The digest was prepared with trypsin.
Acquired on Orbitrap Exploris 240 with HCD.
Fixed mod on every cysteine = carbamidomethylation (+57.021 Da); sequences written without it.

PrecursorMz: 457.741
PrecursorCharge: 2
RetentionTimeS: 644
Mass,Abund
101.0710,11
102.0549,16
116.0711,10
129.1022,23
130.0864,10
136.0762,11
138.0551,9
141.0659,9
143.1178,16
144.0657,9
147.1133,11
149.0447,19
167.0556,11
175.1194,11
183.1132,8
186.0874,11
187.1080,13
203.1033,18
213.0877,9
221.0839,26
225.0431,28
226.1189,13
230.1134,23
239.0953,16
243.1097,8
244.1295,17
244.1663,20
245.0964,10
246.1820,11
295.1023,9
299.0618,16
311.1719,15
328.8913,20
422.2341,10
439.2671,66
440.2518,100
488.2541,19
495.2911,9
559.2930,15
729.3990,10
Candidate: ANGLAPM[Oxidation]PK - 0.99
Modifications: oxidation on M7 | Calculated monoisotopic mass: 913.4691 Da | Cleavages seen: 6 of 8 | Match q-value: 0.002 | Observed mass: 913.467 Da | Residues whose order the peaks leave open: A1-N2, P6-M7
Ion assignments: y(1)-H2O (129.1022) | y(1)-NH3 (130.0864) | y(1) (147.1133) | b(2) (186.0874) | b(3) (243.1097) | y(2) (244.1663) | y(4) (488.2541) | y(5)-CH4SO (495.2911) | y(5) (559.2930) | y(7) (729.3990)